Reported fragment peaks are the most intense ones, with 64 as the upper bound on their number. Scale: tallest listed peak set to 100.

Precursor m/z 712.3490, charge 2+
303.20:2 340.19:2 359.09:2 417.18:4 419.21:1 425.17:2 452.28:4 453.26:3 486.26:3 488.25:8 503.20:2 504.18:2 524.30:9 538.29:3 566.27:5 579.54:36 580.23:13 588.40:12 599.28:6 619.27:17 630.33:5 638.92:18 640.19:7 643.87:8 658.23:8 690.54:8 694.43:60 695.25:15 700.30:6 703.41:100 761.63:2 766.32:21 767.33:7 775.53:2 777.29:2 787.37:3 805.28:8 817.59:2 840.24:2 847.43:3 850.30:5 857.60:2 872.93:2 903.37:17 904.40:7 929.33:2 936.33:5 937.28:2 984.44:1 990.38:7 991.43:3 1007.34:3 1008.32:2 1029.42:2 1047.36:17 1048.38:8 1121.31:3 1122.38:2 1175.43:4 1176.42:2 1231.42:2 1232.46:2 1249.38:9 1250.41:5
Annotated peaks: 303.20 y2+ +KR, 488.25 y4+ +AN, 619.27 y5+ +M, 766.32 y6+ +F, 903.37 y7+ +H, 452.28 y7++, 1047.36 y9+ +GS, 524.30 y9++, 1175.43 y10+ +Q, 588.40 y10++, 638.92 y11++ +T, 658.23 b6+, 805.28 b7+ +F, 936.33 b8+ +M, 1007.34 b9+ +A, 1121.31 b10+ +N, 1249.38 b11+ +K, 1029.42 y9-H2O+, 579.54 y10-H2O++, 359.09 b3-H2O+, 503.20 b5-H2O+, 640.19 b6-H2O+, 787.37 b7-H2O+, 1231.42 b11-H2O+, 777.29 a7+, 703.41 parent-H2O++, 767.33 y6+ 13C, 904.40 y7+ 13C, 937.28 b8+ 13C, 1008.32 b9+ 13C, 1048.38 y9+ 13C, 1122.38 b10+ 13C, 1176.42 y10+ 13C, 1250.41 b11+ 13C
Suggested sequence: FTQGSHFMANKR (prob. 99%)
Monoisotopic mass: 1422.6827 Da
Intensity explained: 66%
Bond coverage: 10 of 11
From protein: U5 small nuclear ribonucleoprotein 200 kDa helicase (SNRNP200, O75643)
Residues: 416-427
Observed mass: 1422.683 Da
Residues whose order the peaks leave open: G4-S5

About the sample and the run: The sample analysed here came from Homo sapiens. Experimental condition: strain: 293T; material: cell lysate; extract: streptavidin affinity purification. Protease used: trypsin. Instrument = LTQ Orbitrap Velos. Fragment m/z values are accurate only to about 0.5.